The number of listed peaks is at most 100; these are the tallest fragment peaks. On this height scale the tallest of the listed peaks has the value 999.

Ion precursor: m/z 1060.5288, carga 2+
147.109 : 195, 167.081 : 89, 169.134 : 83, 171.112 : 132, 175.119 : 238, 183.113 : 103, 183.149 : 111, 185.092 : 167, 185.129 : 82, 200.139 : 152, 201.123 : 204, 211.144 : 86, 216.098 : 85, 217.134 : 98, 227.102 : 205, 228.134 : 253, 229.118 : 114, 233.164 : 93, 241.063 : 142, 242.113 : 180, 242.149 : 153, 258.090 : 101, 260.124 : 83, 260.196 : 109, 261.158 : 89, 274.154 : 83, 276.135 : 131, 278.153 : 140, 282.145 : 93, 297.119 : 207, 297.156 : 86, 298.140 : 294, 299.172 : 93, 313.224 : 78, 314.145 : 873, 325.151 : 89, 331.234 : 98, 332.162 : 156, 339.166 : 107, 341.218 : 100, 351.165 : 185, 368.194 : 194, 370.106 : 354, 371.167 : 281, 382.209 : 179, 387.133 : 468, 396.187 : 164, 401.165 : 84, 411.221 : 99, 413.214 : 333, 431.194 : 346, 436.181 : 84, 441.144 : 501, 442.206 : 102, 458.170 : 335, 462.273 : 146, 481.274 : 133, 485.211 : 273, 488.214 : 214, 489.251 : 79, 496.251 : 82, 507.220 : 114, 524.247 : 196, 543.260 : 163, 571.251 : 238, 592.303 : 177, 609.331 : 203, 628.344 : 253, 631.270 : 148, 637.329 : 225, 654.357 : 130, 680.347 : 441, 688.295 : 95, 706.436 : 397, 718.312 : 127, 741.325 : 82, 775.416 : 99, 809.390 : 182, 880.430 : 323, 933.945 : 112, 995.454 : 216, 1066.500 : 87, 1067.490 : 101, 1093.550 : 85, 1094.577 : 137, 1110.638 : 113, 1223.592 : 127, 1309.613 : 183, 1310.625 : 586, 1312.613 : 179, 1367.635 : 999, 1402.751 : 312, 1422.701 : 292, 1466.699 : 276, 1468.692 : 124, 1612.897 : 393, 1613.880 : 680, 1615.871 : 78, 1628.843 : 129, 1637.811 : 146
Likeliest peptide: ANQVAGLVGPFADAESMMALK
Certainty: 99%
Modifications: none
Molecular formula: C92H150N24O29S2
Calculated monoisotopic mass: 2119.0442 Da
Share of listed intensity explained: 33%
Bond coverage: 12 of 20
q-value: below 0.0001
Protein match: NADH-ubiquinone oxidoreductase 75 kDa subunit, mitochondrial (A0A3Q0KEP5)
Residues: 382-402
Species: Schistosoma mansoni
Precursor neutral mass: 2119.043 Da
Explained peaks: 228.134 (int. VAG), 242.149 (int. AGL), 260.196 (y2), 297.119 (b3-NH3), 299.172 (int. QVA), 313.224 (y3-H2O), 314.145 (b3), 331.234 (y3), 341.218 (int. VAGL), 396.187 (b4-NH3), 413.214 (b4), 431.194 (int. PFAD), 462.273 (y4), 524.247 (b6-NH3), 631.270 (int. PFADAE), 637.329 (b7-NH3), 654.357 (b7), 680.347 (y6), 809.390 (y7), 880.430 (y8), 995.454 (y9), 1066.500 (y10), 1367.635 (y13), 1422.701 (b15-H2O), 1466.699 (y14)

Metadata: Sample from Schistosoma mansoni. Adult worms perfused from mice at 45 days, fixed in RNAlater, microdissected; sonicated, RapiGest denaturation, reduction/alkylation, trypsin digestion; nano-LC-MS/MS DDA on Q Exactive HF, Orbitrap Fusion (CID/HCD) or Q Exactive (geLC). Conditions of this sample: material: male head; time: adult, 45 days after mouse infection; sex: male. Protease for the digest: trypsin.